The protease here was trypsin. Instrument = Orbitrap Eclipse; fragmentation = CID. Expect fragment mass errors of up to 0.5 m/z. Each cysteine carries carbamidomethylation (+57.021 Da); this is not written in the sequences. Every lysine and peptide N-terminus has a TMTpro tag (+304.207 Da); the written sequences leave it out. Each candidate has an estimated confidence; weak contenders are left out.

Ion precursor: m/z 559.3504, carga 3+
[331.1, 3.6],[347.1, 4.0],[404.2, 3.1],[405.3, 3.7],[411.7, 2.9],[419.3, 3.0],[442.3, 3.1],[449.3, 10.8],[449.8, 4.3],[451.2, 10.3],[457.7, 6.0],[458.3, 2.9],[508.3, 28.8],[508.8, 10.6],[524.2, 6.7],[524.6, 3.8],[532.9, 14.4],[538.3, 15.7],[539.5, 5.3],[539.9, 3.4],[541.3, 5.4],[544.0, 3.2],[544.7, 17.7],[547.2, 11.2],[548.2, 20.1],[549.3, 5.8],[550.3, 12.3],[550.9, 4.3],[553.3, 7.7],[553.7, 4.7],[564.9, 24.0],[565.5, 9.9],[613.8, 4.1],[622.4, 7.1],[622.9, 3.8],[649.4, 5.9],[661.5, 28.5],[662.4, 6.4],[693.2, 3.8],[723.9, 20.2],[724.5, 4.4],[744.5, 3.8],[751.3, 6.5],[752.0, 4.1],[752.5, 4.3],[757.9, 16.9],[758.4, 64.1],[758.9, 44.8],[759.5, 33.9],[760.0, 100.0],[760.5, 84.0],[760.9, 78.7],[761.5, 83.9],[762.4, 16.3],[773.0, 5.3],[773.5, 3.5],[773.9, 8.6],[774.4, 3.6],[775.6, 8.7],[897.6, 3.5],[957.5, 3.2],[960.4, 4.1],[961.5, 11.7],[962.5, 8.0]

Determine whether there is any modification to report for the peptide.
Modifications to report: none.

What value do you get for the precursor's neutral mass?
1675.029 Da, the result of (m/z minus 1.00728) times 3.

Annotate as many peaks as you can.
  508.3 b6^2
  661.5 y3
  564.9 y7^2
  548.2 b2
  451.2 y1
  662.4 y3 M+1
  457.7 y5^2
  649.4 b3
  549.3 b2 M+1
  419.3 b1

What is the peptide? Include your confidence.
NETIPRPIK [99%]

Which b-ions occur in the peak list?
b1, b2, b3 and b6.

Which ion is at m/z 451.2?
The peak at m/z 451.2 comes from y1, that is, the last residue (K), charge 1+.

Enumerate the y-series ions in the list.
y1, y3, y5 and y7.